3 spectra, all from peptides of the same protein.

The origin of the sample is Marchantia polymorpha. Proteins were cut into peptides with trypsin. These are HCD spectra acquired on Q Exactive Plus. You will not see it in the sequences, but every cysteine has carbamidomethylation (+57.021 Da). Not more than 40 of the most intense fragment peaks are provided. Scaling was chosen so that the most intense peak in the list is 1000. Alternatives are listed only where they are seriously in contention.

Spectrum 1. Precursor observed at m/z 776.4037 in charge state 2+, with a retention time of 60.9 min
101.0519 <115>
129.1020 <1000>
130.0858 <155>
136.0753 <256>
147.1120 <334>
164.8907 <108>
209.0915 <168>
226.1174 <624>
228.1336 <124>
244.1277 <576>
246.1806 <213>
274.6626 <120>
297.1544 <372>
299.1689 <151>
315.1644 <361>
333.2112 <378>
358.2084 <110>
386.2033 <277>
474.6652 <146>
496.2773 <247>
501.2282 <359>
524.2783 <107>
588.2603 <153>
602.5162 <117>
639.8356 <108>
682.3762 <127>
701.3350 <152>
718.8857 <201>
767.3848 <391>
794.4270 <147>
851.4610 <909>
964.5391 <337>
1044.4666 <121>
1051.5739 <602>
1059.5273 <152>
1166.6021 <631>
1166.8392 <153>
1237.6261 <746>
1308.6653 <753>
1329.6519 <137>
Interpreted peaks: 129.1020 -> y1-H2O | 851.4610 -> y8 | 1308.6653 -> y13 | 1237.6261 -> y12 | 1166.6021 -> y11 | 226.1174 -> b2-H2O | 1051.5739 -> y10 | 244.1277 -> b2 | 767.3848 -> p-H2O^2 | 333.2112 -> y3 | 297.1544 -> b3-H2O | 315.1644 -> b3 | 501.2282 -> b5 | 964.5391 -> y9 | 147.1120 -> y1 | 386.2033 -> b4 | 136.0753 -> imm. Y | 496.2773 -> y4 | 246.1806 -> y2 | 718.8857 -> y14^2 | 130.0858 -> y1-NH3 | 588.2603 -> b6 | 701.3350 -> b7 | 299.1689 -> int(ANL) | 794.4270 -> y7 | 228.1336 -> int(NL) | 358.2084 -> a4
Sequence: DKAADSIGANLYSVK, 99%

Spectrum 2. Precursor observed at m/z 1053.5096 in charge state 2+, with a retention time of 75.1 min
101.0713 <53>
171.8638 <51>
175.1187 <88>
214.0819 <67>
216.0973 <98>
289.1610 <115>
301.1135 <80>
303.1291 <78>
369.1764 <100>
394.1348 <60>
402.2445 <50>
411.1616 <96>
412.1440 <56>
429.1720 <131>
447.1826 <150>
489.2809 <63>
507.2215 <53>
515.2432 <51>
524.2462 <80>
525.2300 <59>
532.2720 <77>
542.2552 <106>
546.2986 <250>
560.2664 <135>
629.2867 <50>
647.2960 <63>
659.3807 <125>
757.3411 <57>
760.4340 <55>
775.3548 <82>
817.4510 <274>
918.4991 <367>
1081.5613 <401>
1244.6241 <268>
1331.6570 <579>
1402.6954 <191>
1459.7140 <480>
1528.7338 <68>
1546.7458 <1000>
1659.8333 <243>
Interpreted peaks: 1546.7458 -> y15 | 1331.6570 -> y12 | 1459.7140 -> y14 | 1081.5613 -> y10 | 918.4991 -> y9 | 817.4510 -> y8 | 1244.6241 -> y11 | 546.2986 -> y5 | 1659.8333 -> y16 | 1402.6954 -> y13 | 447.1826 -> b5 | 560.2664 -> b6 | 429.1720 -> b5-H2O | 659.3807 -> y6 | 289.1610 -> y2 | 542.2552 -> b6-H2O | 216.0973 -> int(SQ) | 175.1187 -> y1 | 775.3548 -> b9 | 301.1135 -> b4-H2O | 303.1291 -> int(SSQ) | 532.2720 -> a6 | 1528.7338 -> y15-H2O | 214.0819 -> b3-H2O | 647.2960 -> b7 | 489.2809 -> y4 | 757.3411 -> b9-H2O | 760.4340 -> y7 | 101.0713 -> imm. Q | 629.2867 -> b7-H2O | 402.2445 -> y3
Sequence: GSSSQISGASYYTGTLGSINR, 99%

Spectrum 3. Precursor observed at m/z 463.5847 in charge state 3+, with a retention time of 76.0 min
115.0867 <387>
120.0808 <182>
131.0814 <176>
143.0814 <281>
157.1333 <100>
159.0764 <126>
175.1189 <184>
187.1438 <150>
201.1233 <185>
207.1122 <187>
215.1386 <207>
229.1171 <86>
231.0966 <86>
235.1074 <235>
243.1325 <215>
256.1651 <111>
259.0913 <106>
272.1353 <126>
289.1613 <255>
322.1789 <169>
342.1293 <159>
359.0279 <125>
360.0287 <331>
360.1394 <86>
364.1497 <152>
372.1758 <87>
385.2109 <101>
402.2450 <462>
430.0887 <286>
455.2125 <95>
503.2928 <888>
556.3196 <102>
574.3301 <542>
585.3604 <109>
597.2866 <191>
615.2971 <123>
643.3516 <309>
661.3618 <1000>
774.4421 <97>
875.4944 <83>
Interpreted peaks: 661.3618 -> y6 | 503.2928 -> y4 | 574.3301 -> y5 | 402.2450 -> y3 | 115.0867 -> a2 | 643.3516 -> y6-H2O | 143.0814 -> b2 | 289.1613 -> y2 | 243.1325 -> int(IE) | 215.1386 -> int(TL) | 597.2866 -> b6-H2O | 201.1233 -> int(LS) | 175.1189 -> y1 | 131.0814 -> int(SA-CO) | 322.1789 -> y6-H2O^2 | 342.1293 -> int(EET-H2O) | 187.1438 -> int(TL-CO) | 159.0764 -> int(SA) | 272.1353 -> y2-NH3 | 615.2971 -> b6 | 256.1651 -> b3 | 259.0913 -> int(EE) | 556.3196 -> y5-H2O | 385.2109 -> b4 | 774.4421 -> y7 | 372.1758 -> int(IEE) | 231.0966 -> int(ET) | 360.1394 -> int(EET) | 875.4944 -> y8
Sequence: AAIEETLSATLNR, 99%

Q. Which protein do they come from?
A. Photosynthesis system II assembly factor Ycf48/Hcf136-like domain-containing protein (AXG93_2278s1110, A0A176WI58).

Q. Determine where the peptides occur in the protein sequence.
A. AAIEETLSATLNR (254-266), GSSSQISGASYYTGTLGSINR (267-287), DKAADSIGANLYSVK (401-415).

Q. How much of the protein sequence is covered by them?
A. Sequence coverage: 49/436 residues, 11%.